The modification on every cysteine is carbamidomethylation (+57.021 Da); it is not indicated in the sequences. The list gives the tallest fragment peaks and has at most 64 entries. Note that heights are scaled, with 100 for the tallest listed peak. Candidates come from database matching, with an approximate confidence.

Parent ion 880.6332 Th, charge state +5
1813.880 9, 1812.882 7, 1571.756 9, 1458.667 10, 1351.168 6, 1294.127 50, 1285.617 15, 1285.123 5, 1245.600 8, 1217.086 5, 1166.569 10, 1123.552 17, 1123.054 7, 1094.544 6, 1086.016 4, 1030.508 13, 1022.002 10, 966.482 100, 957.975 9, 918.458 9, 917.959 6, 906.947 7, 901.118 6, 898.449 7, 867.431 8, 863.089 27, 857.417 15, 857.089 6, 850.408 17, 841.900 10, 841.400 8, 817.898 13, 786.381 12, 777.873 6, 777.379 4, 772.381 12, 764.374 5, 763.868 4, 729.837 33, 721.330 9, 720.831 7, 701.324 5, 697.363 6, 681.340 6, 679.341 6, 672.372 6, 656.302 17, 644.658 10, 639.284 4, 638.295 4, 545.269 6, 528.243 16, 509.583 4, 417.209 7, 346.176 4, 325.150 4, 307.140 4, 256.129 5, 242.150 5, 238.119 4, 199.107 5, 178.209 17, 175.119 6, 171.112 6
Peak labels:
175.119: y1 +R
672.372: y5
817.898: y13^2+
867.431: y14^2+ +V
917.959: y15^2+ +T
966.482: y16^2+ +P
644.658: y16^3+
1030.508: y17^2+ +Q
1094.544: y18^2+ +Q
1123.054: y19^2+ +G
1166.569: y20^2+ +S
1217.086: y21^2+ +T
1245.600: y22^2+ +G
1294.127: y23^2+ +P
863.089: y23^3+
199.107: b2 +TP
346.176: b3 +F
697.363: b6 +ITH
701.324: b13^2+
1458.667: b14 +G
729.837: b14^2+
1571.756: b15 +I
786.381: b15^2+
850.408: b16^2+ +Q
1812.882: b17 +L
906.947: b17^2+
957.975: y16-NH3^2+
1022.002: y17-NH3^2+
1086.016: y18-NH3^2+
1285.123: y23-H2O^2+
1285.617: y23-NH3^2+
720.831: b14-H2O^2+
721.330: b14-NH3^2+
777.379: b15-H2O^2+
777.873: b15-NH3^2+
841.400: b16-H2O^2+
841.900: b16-NH3^2+
898.449: b17-NH3^2+
171.112: a2
238.119: int PGT-H2O
242.150: int IQ
256.129: int PGT
528.243: int PGTSGQ
918.458: y15^2+ isotope
1123.552: y19^2+ isotope
1813.880: b17 isotope
First choice: TPFITHPGYDTGNGIQLPGTSGQQPTVGQQMIFEEHGFRR (confidence 99%)
Modified residues: none
Monoisotopic mass: 4398.1240 Da
Precursor mass error: +1.3 ppm
Explained intensity: 80%
Cleavages seen: 20 of 39
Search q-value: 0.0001
Organism: Macaca mulatta
Measured neutral mass: 4398.130 Da
Order taken from the database: T1-P2, I4-H6, P7-N13, G28-E35, H36-R39

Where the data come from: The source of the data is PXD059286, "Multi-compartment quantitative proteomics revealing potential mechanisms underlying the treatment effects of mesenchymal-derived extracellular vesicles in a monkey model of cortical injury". Derived from Macaca mulatta. High Select depletion of abundant plasma proteins, detergent-cocktail extraction, precipitation and on-pellet trypsin digestion (SEPOD); nano-LC on 65 cm CSH C18 column, 180 min gradient, Orbitrap Fusion Lumos DDA, 240k MS1, HCD MS2 in Orbitrap. Recorded for this sample: material: depleted plasma; health: cortical injury of primary motor cortex; time: 14 days after injury (before second infusion). Proteins were subjected to digestion with trypsin. The measurements used Orbitrap Fusion Lumos as the mass spectrometer and HCD for fragmentation.